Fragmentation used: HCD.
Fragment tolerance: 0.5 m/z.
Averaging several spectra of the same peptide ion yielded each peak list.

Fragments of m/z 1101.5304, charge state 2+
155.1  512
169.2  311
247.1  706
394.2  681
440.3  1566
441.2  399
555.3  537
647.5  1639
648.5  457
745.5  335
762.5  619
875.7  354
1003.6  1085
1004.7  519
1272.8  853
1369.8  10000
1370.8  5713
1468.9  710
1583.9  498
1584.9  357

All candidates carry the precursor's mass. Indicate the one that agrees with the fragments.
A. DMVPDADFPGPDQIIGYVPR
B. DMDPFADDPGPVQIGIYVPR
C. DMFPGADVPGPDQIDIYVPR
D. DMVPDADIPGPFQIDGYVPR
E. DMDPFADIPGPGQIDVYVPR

The answer is C. b and y ions that find a matching peak: 1 for A, 4 for B, 10 for C, 1 for D and 1 for E.

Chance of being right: 0.99
Explained peaks: y12 1369.8, y12 iso1 1370.8, y5 647.5, y8 1003.6, y11 1272.8, y13 1468.9, b2 247.1, b3 394.2, y6 762.5, y8 iso1 1004.7, y14 1583.9, y5 iso1 648.5, y14 iso1 1584.9, y7 875.7, y6-17 745.5